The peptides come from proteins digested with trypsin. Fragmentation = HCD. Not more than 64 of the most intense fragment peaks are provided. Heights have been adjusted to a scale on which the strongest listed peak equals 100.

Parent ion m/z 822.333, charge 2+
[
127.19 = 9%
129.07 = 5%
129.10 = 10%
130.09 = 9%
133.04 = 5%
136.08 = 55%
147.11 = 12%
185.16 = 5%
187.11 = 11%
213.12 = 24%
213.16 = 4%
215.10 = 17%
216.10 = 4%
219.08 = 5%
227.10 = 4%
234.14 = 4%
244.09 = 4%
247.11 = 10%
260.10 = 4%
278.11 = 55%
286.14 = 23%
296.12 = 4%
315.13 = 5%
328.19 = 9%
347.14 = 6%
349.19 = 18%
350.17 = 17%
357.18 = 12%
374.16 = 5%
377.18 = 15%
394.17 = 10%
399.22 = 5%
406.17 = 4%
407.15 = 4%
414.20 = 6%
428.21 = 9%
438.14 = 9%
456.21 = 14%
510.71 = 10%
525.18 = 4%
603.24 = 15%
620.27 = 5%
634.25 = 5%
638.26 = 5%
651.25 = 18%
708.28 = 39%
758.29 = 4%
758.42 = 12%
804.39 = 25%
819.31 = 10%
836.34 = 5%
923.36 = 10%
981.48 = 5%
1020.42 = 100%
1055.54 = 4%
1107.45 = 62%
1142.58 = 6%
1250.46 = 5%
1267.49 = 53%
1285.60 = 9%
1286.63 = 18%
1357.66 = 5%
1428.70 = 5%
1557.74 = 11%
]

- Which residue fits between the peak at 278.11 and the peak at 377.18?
  The two peaks differ by 99.07; this matches valine (V), residue mass 99.07.

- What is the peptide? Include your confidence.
  GGYVC(cam)SPSQGPC(cam)C(cam)SK
Confidence: near certain, 99%

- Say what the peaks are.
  {"y1": 147.11, "y2": 234.14, "y3": 394.17, "y5": 651.25, "y6": 708.28, "y7": 836.34, "y8": 923.36, "y9": 1020.42, "y9^2": 510.71, "y10": 1107.45, "y11": 1267.49, "y11^2": 634.25, "b3": 278.11, "b4": 377.18, "y1-18": 129.10, "y1-17": 130.09, "y7-17": 819.31, "y11-17": 1250.46, "b3-18": 260.10, "a4": 349.19, "internal VC(cam)S": 347.14, "Imm-C(cam)": 133.04, "Imm-Y": 136.08}

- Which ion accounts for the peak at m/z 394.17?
  The signal at m/z 394.17 corresponds to y3, namely the last 3 residues (CSK), charge 1+.